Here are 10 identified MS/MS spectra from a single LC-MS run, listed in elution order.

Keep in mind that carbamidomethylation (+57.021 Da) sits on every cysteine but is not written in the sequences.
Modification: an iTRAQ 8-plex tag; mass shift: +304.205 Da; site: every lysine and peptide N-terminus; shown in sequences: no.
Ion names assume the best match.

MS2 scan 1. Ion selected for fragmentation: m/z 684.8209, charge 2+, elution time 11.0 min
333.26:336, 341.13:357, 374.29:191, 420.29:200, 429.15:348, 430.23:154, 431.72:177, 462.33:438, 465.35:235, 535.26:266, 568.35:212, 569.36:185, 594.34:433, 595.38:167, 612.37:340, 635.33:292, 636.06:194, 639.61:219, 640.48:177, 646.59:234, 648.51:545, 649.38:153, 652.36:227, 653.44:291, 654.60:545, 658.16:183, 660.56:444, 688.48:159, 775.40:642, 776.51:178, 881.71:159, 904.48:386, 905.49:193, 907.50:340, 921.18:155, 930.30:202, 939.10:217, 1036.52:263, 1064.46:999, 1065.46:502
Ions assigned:
- y3+, 333.26
- y4+, 462.33
- y6+, 688.48
- y7+, 775.40
- y8+, 904.48
- b1+, 465.35
- b2+, 594.34
- b5+, 907.50
- b6+, 1036.52
- a3+, 653.44
- b2+ isotope, 595.38
- y7+ isotope, 776.51
- y8+ isotope, 905.49
Candidate peptides:
1. CESPEEGTR - 0.98
Modified residues: only the fixed ones
Theoretical neutral mass: 1367.6294 Da
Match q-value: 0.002
From protein: Cullin-associated NEDD8-dissociated protein 2 (Cand2, Q9R0L4)
Protein positions: 982-990

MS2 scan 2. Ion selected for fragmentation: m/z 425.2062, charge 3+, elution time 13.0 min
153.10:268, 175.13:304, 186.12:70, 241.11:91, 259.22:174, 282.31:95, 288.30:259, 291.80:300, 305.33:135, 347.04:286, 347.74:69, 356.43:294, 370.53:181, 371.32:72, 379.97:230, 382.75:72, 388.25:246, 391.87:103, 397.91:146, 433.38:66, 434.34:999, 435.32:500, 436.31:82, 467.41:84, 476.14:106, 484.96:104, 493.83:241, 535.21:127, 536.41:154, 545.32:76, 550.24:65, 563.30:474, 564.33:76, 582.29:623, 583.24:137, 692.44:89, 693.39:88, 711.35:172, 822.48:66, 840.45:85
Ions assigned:
- y1+, 175.13
- y2+, 288.30
- y4+, 582.29
- y4++, 291.80
- y5+, 711.35
- y5++, 356.43
- y6+, 840.45
- b1+, 434.34
- b2+, 563.30
- b2++, 282.31
- b3+, 692.44
- b5++, 493.83
- b6++, 550.24
- y6-H2O+, 822.48
- b2-H2O+, 545.32
- b5-H2O++, 484.96
- b2+ isotope, 564.33
- y4+ isotope, 583.24
Candidate peptides:
1. EEEM[+15.9949]M[+15.9949]IR - 0.99
Modified residues: oxidation on M4 and oxidation on M5
Theoretical neutral mass: 1272.5997 Da
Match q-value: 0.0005

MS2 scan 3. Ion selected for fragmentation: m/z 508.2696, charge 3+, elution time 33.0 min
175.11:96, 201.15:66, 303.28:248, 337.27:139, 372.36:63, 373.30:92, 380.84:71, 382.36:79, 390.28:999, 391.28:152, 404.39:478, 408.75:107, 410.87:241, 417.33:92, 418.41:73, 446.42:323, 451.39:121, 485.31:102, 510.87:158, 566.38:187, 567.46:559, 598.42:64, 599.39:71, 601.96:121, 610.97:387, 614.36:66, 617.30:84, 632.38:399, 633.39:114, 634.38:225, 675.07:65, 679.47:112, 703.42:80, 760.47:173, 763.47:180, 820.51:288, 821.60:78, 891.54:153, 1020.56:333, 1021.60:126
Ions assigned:
- y1+, 175.11
- y2+, 303.28
- y3+, 390.28
- y5+, 632.38
- y6+, 703.42
- y7+, 760.47
- y7++, 380.84
- b1+, 404.39
- b3+, 634.38
- b4+, 763.47
- b4++, 382.36
- b5+, 820.51
- b5++, 410.87
- b6+, 891.54
- b6++, 446.42
- b7+, 1020.56
- b7++, 510.87
- b8++, 567.46
- b9++, 610.97
- b10++, 675.07
- y4-H2O+, 485.31
- y5-H2O+, 614.36
- b9-H2O++, 601.96
- y3-NH3+ or b4-H2O++, 373.30
- y3+ isotope, 391.28
- y5+ isotope, 633.39
- b5+ isotope, 821.60
- b7+ isotope, 1021.60
Candidate peptides:
1. VTEEGAELSQR - 0.99
Modified residues: only the fixed ones
Theoretical neutral mass: 1521.7942 Da
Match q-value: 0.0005
From protein: A-kinase anchoring protein 9 (Akap9, A0A0G2K548)
Protein positions: 1766-1776

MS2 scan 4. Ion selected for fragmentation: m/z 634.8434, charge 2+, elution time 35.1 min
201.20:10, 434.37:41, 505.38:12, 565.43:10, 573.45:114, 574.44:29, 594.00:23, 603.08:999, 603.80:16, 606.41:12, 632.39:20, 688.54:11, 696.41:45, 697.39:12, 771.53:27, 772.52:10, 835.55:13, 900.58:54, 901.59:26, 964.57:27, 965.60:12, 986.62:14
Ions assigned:
- y5+, 573.45
- b1+, 434.37
- b3+, 696.41
- y5+ isotope, 574.44
- b3+ isotope, 697.39
Candidate peptides:
1. EM[+15.9949]DLSVVR - 0.90
Modified residues: oxidation on M2
Theoretical neutral mass: 1267.6749 Da
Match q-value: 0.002
From protein: Nuclear factor NF-kappa-B p105 subunit (Nfkb1, Q63369)
Protein positions: 205-212

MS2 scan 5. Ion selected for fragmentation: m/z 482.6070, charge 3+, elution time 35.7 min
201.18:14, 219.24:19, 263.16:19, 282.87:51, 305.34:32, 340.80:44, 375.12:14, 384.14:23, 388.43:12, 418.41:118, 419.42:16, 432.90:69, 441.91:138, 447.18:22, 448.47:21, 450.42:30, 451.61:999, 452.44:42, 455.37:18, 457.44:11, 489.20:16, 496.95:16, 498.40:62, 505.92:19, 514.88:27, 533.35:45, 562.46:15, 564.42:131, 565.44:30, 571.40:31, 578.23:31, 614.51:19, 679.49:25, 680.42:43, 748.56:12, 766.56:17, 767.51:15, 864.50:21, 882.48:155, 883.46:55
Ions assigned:
- y1+, 451.61
- y2+, 564.42
- y2++, 282.87
- y3+, 679.49
- y4+, 766.56
- y6++, 514.88
- b1+, 418.41
- b2+, 533.35
- b3+, 680.42
- b5+, 882.48
- b5++, 441.91
- b6++, 498.40
- y5-H2O++, 448.47
- b5-H2O+, 864.50
- b5-H2O++, 432.90
- b1+ isotope, 419.42
- y1+ isotope, 452.44
- y2+ isotope, 565.44
- b5+ isotope, 883.46
Candidate peptides:
1. LDM[+15.9949]SDLK - 0.99
Modified residues: oxidation on M3
Theoretical neutral mass: 1444.8057 Da
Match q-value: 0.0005

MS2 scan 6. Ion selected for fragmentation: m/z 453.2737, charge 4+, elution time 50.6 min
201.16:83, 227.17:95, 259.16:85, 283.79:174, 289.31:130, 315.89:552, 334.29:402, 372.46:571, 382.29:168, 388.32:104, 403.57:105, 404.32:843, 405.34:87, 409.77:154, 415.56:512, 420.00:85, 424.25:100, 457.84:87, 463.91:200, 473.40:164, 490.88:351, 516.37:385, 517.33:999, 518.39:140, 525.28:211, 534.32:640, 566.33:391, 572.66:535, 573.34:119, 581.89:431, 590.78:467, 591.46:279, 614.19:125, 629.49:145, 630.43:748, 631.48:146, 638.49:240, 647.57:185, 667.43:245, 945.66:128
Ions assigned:
- y2+, 566.33
- y2++, 283.79
- y3+, 667.43
- y3++, 334.29
- y6++, 490.88
- y7++, 534.32
- y8++, 590.78
- y9++, 647.57
- b1+, 404.32
- b2+, 517.33
- b2++, 259.16
- b3+, 630.43
- b5++, 415.56
- b6+, 945.66
- b6++, 473.40
- b8++, 572.66
- y5-H2O++, 424.25
- y7-H2O++, 525.28
- y9-H2O++, 638.49
- b1+ isotope, 405.34
- b2+ isotope, 518.39
- b3+ isotope, 631.48
Candidate peptides:
1. VLLISDPTTDK - 0.99
Modified residues: only the fixed ones
Theoretical neutral mass: 1809.0709 Da
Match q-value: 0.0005
From protein: Insulin-degrading enzyme (Ide, P35559)
Protein positions: 75-85

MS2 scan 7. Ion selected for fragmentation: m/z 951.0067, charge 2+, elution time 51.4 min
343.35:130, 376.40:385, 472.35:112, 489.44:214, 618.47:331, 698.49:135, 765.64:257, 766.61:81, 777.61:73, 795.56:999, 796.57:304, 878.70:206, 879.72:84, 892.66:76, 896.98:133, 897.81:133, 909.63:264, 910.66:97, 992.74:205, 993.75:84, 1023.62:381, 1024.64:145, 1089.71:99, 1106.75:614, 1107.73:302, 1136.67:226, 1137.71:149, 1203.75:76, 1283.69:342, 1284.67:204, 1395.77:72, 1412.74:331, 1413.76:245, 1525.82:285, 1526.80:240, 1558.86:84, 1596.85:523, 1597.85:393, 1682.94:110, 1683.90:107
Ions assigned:
- y3+, 343.35
- y4+, 472.35
- y6+, 698.49
- y7+, 795.56
- y8+, 909.63
- y9+, 1023.62
- y10+, 1136.67
- y11+, 1283.69
- y12+, 1412.74
- y13+, 1525.82
- b1+, 376.40
- b2+, 489.44
- b3+, 618.47
- b4+, 765.64
- b5+, 878.70
- b6+, 992.74
- b7+, 1106.75
- b8+, 1203.75
- b11+, 1558.86
- y7-H2O+, 777.61
- y8-NH3+, 892.66
- y12-NH3+, 1395.77
- b7-NH3+, 1089.71
- b4+ isotope, 766.61
- y7+ isotope, 796.57
- b5+ isotope, 879.72
- y8+ isotope, 910.66
- b6+ isotope, 993.75
- y9+ isotope, 1024.64
- b7+ isotope, 1107.73
- y10+ isotope, 1137.71
- y11+ isotope, 1284.67
- y12+ isotope, 1413.76
- y13+ isotope, 1526.80
Candidate peptides:
1. AIEFLNNPPEEAPR - 0.99
Modified residues: only the fixed ones
Theoretical neutral mass: 1899.9997 Da
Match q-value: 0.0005
From protein: La-related protein 7 (Larp7, Q5XI01)
Protein positions: 177-190

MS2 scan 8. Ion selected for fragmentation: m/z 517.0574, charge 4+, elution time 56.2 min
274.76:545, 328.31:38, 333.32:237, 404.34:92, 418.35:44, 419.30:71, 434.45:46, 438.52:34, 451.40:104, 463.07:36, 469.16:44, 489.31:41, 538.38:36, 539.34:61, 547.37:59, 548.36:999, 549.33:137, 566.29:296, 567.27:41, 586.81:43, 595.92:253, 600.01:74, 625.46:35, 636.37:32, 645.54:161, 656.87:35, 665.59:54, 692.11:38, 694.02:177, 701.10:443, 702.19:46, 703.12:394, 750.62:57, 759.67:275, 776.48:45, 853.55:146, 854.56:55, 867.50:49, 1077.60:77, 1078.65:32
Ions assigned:
- y1+, 451.40
- y2+, 548.36
- y2++, 274.76
- y4+, 776.48
- y8++, 600.01
- y10++, 701.10
- b1+, 419.30
- b2+, 566.29
- b3++, 333.32
- b5+, 867.50
- b7+, 1077.60
- b7++, 539.34
- b8++, 595.92
- b9++, 645.54
- b10++, 703.12
- b11++, 759.67
- b9-H2O++, 636.37
- b10-H2O++, 694.02
- a2+, 538.38
- b2+ isotope, 567.27
- b7+ isotope, 1078.65
Candidate peptides:
1. NFVDSPIIVDIPK - 0.99
Modified residues: only the fixed ones
Theoretical neutral mass: 2064.2081 Da
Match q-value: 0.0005
From protein: Glucosylceramidase (Gba1, B2RYC9)
Protein positions: 414-426

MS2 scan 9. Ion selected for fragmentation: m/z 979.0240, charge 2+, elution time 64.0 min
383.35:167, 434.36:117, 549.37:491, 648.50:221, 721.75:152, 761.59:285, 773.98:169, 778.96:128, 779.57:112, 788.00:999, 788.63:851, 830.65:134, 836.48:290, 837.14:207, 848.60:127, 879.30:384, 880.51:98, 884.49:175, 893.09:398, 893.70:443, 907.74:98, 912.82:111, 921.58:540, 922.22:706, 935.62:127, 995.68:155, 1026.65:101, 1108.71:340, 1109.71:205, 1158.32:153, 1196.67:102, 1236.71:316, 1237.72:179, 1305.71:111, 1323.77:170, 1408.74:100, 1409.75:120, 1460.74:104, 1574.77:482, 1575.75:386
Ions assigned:
- y4+, 383.35
- y10+, 1109.71
- y11+, 1196.67
- y13+, 1408.74
- b1+, 434.36
- b2+, 549.37
- b3+, 648.50
- b4+, 761.59
- b5+, 848.60
- b6+, 995.68
- b7+, 1108.71
- b8+, 1236.71
- b9+, 1323.77
- b10+, 1460.74
- b11++, 788.00
- b13++, 893.09
- b14++, 921.58
- b5-H2O+, 830.65
- b9-H2O+, 1305.71
- b8+ isotope, 1237.72
Candidate peptides:
1. EDVLSFIQSHNPLGP - 0.90
Modified residues: only the fixed ones
Theoretical neutral mass: 1956.0259 Da
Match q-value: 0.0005
From protein: Cap-specific mRNA (nucleoside-2'-O-)-methyltransferase 1 (Cmtr1, Q5U2Z5)
Protein positions: 823-837

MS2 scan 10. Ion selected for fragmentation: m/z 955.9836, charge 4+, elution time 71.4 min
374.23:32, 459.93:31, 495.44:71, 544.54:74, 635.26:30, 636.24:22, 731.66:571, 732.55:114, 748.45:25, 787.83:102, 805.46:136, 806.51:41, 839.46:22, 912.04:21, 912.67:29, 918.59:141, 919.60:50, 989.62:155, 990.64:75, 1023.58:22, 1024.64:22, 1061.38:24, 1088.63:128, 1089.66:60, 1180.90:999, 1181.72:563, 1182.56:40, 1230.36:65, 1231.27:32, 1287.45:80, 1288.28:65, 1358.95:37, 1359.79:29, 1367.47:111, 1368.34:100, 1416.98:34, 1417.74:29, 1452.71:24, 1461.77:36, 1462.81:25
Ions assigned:
- y21++, 1180.90
- y21+++, 787.83
- y22++, 1230.36
- y23++, 1287.45
- y25++, 1416.98
- b4+, 635.26
- b5+, 748.45
- b6+, 805.46
- b7+, 918.59
- b8+, 989.62
- b12+, 1461.77
- y19+++ or b12++, 731.66
- y8+ or b9+, 1088.63
- y24++ or b25++, 1367.47
- b6+ isotope, 806.51
- b7+ isotope, 919.60
- b8+ isotope, 990.64
- b12+ isotope, 1462.81
Candidate peptides:
1. SAGDLGIAVCNVPAASVEETADSTLCHILNLYR - 0.90
Modified residues: only the fixed ones
Theoretical neutral mass: 3819.9078 Da
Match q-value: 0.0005
From protein: C-terminal-binding protein 1 (Ctbp1, Q9Z2F5)
Protein positions: 98-130

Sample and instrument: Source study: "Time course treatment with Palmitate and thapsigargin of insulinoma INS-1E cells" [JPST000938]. organism=Rattus rattus. Experimental condition: material: INS-1E insulinoma cells; strain: INS-1E. Proteins were cut into peptides with trypsin. Tandem mass spectra were obtained on LTQ Orbitrap Velos by means of CID fragmentation. Low-resolution MS/MS; allow 0.5 m/z on fragment masses.